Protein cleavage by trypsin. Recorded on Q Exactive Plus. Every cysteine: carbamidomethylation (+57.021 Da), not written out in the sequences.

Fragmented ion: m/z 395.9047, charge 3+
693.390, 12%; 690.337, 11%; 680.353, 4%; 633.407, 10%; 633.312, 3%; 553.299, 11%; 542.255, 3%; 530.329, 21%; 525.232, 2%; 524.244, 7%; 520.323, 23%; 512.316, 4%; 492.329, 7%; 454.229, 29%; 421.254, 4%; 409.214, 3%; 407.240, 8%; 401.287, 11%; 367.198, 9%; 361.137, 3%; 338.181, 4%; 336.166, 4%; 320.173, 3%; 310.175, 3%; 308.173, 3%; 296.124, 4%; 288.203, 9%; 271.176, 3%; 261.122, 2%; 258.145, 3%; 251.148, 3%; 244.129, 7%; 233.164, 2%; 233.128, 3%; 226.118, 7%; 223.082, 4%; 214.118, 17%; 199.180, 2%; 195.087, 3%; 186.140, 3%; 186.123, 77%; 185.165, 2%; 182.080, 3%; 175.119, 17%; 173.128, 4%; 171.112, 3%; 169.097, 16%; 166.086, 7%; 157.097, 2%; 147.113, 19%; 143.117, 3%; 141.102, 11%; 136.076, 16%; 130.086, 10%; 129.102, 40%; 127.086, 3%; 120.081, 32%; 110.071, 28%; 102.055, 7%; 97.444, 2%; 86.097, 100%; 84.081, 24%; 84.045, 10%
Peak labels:
147.11	y1 +K
310.18	y2 +Y
367.20	y3 +G
454.23	y4 +S
553.30	y5 +V
421.25	b4
520.32	b5 +V
633.41	b6 +I
129.10	y1-H2O
130.09	y1-NH3
199.18	a2
492.33	a5
226.12	int. VSG-H2O
244.13	int. VSG
308.17	int. LHG
407.24	int. LHGV
84.08	immonium K-NH3
86.10	immonium L/I
110.07	immonium H
136.08	immonium Y
Candidate: ILHGVIVSGYK, near certain
Modifications: none
Theoretical neutral mass: 1184.6917 Da
Mass error: +0.4 ppm
Backbone bonds with an ion: 7 of 10
Stretches of unproven order: I1-G4